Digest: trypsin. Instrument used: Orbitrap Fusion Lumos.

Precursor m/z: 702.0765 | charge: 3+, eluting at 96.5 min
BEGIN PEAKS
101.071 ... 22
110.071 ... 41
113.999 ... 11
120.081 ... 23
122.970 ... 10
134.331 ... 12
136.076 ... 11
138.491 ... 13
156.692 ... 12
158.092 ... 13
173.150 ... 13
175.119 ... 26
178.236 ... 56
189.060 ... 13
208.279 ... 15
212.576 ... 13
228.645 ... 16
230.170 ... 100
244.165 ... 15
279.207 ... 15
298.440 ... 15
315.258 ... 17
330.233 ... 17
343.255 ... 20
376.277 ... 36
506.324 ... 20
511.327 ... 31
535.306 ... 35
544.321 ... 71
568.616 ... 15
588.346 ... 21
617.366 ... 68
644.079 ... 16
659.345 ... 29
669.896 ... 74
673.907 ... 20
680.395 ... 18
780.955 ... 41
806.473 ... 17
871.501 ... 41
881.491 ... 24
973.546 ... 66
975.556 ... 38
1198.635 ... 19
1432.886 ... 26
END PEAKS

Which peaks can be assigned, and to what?
tag ion = 230.170; y5+ = 544.321; b7++ = 617.366; b10++ = 780.955; y8+ = 871.501; b5++ = 511.327; y6+ = 659.345; y1+ = 175.119; y14++ = 881.491; imm. Q = 101.071; b1+ = 343.255; b8++ = 673.907; b2+ = 506.324; a1+ = 315.258; y1-NH3+ = 158.092; imm. Y = 136.076

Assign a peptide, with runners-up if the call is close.
(tmt)-LYTGK(tmt)PDLVN(deam)GLQAR (confident)

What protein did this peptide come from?
Ergosterol biosynthesis 28 homolog (ERG28, A0ABI7ZZM7), residues 37 to 51.

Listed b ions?
b1, b2, b5, b7, b8 and b10.